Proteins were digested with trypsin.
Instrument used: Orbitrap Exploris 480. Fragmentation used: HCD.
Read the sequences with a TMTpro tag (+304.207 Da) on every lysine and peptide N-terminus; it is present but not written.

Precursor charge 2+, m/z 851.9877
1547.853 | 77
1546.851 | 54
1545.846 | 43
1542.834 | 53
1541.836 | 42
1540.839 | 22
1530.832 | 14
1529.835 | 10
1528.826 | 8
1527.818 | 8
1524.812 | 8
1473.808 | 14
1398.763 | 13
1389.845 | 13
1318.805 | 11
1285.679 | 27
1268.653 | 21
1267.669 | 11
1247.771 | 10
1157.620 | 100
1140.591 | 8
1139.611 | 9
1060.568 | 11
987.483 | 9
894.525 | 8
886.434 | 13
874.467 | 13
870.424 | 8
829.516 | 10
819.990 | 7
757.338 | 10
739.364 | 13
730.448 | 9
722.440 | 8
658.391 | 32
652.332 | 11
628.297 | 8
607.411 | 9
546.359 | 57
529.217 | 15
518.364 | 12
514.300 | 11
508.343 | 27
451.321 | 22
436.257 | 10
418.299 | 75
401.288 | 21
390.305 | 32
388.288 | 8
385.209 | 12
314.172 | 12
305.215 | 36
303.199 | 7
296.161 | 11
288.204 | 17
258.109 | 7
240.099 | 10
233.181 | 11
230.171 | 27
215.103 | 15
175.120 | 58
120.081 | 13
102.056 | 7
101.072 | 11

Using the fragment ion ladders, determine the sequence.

A neutral mass of 1701.961 Da follows from the precursor at m/z 851.9877 with charge 2+.

From a start of water plus a proton (19.018), the y ions read from the C-terminal end:
y1 175.120: +156.102 = R
y2 288.204: +113.084 = L/I
y3 401.288: +113.084 = L/I
y5 658.391: +257.103 = tentatively A + W, or E + Q, order unknown
y7 874.467: +216.076 = tentatively C + L/I, or D + T, or E + S, order unknown
y9 1060.568: +186.101 = tentatively S + V, order unknown
y10 1157.620: +97.052 = P
y11 1285.679: +128.059 = Q
Interval from the last y ion to the full peptide (MH+): 417.29 = L/I with the terminal +304.21

b fragments, read from the N-terminus, starting with one proton (1.007):
b1 418.299: +417.292 = L/I with the terminal +304.21
b2 546.359: +128.060 = Q
b4 730.448: +184.089 = tentatively P + S, order unknown
b5 829.516: +99.068 = V

Between the cleavages of b 730.448 and y 1060.568, by the precursor mass: 87.04 = S

These singly charged ions give only part of the sequence: LQPSV(216.076 Da)(257.103 Da)LLR. I and L are not distinguished.

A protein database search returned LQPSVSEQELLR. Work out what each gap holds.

SE weighs 216.075, for the gap of 216.076.
QE weighs 257.101, for the gap of 257.103.
The peptide's calculated mass is 1701.959 Da.

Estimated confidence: very high, 99%
Peak labels: 175.12 = y1, 288.20 = y2, 401.29 = y3, 658.39 = y5, 874.47 = y7, 1060.57 = y9, 1157.62 = y10, 1285.68 = y11, 418.30 = b1, 546.36 = b2, 730.45 = b4, 829.52 = b5, 1139.61 = y10-H2O, 1140.59 = y10-NH3, 1267.67 = y11-H2O, 1268.65 = y11-NH3, 390.31 = a1, 518.36 = a2, 240.10 = int. EQ-H2O, 258.11 = int. EQ, 628.30 = int. PSVSEQ, 101.07 = Q immonium, 102.06 = E immonium, 305.22 = tag ion